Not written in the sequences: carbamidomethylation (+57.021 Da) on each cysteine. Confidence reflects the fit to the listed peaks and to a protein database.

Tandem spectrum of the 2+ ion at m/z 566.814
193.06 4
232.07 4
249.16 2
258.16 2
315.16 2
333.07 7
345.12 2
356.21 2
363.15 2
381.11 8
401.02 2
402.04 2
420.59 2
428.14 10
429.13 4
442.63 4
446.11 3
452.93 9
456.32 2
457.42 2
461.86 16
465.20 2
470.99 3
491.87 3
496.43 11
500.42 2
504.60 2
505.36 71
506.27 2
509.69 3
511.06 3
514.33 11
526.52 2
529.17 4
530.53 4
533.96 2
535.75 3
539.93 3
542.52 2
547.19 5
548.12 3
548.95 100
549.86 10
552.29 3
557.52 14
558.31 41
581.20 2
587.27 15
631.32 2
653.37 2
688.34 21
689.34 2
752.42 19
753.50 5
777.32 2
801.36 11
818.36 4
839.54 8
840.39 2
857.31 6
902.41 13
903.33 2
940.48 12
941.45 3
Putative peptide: AGVKPVTVSTSS (confidence 0.99)
PTMs: none
Matched intensity: 39%
Backbone bonds with an ion: 7 of 11
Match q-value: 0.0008
From protein: NAD-dependent epimerase/dehydratase domain-containing protein (KP509_17G082800, A0A8T2SW21)
Species: Ceratopteris richardii
Residues whose order the peaks leave open: A1-K4, P5-V6
Peaks accounted for:
193.06 4 y2
232.07 4 unassigned
249.16 2 unassigned
258.16 2 unassigned
315.16 2 unassigned
333.07 7 unassigned
345.12 2 unassigned
356.21 2 b4
363.15 2 unassigned
381.11 8 y4
401.02 2 unassigned
402.04 2 unassigned
420.59 2 unassigned
428.14 10 unassigned
429.13 4 unassigned
442.63 4 unassigned
446.11 3 unassigned
452.93 9 unassigned
456.32 2 unassigned
457.42 2 unassigned
461.86 16 b10-H2O++
465.20 2 unassigned
470.99 3 unassigned
491.87 3 unassigned
496.43 11 unassigned
500.42 2 unassigned
504.60 2 unassigned
505.36 71 b11-H2O++
506.27 2 unassigned
509.69 3 unassigned
511.06 3 unassigned
514.33 11 b11++
526.52 2 unassigned
529.17 4 unassigned
530.53 4 unassigned
533.96 2 unassigned
535.75 3 unassigned
539.93 3 unassigned
542.52 2 unassigned
547.19 5 unassigned
548.12 3 unassigned
548.95 100 unassigned
549.86 10 unassigned
552.29 3 b6
557.52 14 unassigned
558.31 41 prec-H2O++
581.20 2 unassigned
587.27 15 unassigned
631.32 2 unassigned
653.37 2 b7
688.34 21 unassigned
689.34 2 unassigned
752.42 19 b8
753.50 5 b8 isotope
777.32 2 y8
801.36 11 unassigned
818.36 4 unassigned
839.54 8 b9
840.39 2 b9 isotope
857.31 6 unassigned
902.41 13 unassigned
903.33 2 unassigned
940.48 12 b10
941.45 3 b10 isotope

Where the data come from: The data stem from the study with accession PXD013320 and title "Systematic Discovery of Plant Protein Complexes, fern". Origin (species): Ceratopteris richardii. Conditions of this sample: run type: fraction series; material: frond extract; extract: native extract, size exclusion chromatography. Proteolytic enzyme: trypsin. MS used: Orbitrap Fusion. Fragment tolerance: 0.5 m/z.